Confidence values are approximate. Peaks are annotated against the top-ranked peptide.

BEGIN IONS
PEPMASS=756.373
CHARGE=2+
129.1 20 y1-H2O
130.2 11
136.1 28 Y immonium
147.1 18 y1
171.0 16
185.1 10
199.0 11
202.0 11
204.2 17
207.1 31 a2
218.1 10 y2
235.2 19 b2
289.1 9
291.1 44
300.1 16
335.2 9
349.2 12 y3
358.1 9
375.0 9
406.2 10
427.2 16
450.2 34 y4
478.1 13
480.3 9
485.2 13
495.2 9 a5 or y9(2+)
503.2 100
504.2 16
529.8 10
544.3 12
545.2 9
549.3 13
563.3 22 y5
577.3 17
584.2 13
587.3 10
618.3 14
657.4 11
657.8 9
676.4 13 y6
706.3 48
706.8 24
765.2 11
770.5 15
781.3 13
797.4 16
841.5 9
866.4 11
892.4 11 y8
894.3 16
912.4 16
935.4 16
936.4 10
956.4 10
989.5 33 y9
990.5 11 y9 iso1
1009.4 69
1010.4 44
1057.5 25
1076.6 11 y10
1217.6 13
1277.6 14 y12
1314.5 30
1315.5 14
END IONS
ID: AYSNSPSEIITMAK
Chance of being right: 0.99
Modified residues: none; Chemical formula: C65H106N16O23S; Bond coverage: 10 of 13; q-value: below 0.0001; From protein: beta-N-acetylhexosaminidase (Tery_3725, Q10Y93); Residues: 139-152; Organism: Trichodesmium erythraeum; Neutral mass: 1510.731 Da; Order not fixed by the main ion series: A1-Y2, S3-N4, S7-E8

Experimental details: organism=Trichodesmium erythraeum IMS101. Peptides were produced with trypsin as the protease. The mass spectrometer used for acquisition was Orbitrap Fusion. Expect fragment mass errors of up to 0.5 m/z.